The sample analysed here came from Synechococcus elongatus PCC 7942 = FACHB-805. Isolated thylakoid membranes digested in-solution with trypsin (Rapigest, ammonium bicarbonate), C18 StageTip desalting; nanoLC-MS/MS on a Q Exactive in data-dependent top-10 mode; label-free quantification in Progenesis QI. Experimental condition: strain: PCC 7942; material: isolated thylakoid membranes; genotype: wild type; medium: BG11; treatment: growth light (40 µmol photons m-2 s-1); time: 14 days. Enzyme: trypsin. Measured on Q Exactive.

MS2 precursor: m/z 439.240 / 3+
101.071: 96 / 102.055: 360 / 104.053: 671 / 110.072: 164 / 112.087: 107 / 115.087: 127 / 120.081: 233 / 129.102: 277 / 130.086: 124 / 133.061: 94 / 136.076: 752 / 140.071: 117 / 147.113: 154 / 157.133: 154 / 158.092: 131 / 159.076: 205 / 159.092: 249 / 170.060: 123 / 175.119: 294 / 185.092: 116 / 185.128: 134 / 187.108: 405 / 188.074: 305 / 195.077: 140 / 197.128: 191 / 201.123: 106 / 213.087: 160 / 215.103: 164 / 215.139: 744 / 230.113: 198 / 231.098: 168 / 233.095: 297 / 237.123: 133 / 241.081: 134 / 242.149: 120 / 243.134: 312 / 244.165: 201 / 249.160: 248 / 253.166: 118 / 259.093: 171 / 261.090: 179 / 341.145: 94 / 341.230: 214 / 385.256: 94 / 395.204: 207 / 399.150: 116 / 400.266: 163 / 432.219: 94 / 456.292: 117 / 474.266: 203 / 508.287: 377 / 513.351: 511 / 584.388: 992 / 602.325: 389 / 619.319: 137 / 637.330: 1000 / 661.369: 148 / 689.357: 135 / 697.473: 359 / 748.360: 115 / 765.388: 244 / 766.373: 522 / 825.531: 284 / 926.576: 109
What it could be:
- MEETGALALRPK (very high)
Mods: none
Calculated mass: 1314.6966 Da
Explained intensity: 34%
Bonds covered: 9 of 11
Taxon: Synechococcus elongatus
Observed mass: 1314.698 Da
Order not shown by the fragments: M1-E2, G5-A6
Interpreted peaks: 147.113 = y1; 244.165 = y2; 400.266 = y3; 513.351 = y4; 584.388 = y5; 697.473 = y6; 825.531 = y8; 926.576 = y9; 261.090 = b2; 129.102 = y1-H2O; 130.086 = y1-NH3; 233.095 = a2; 230.113 = int TGA; 242.149 = int GAL; 341.230 = int ALR; 102.055 = immonium E; 104.053 = immonium M; 112.087 = immonium R-NH3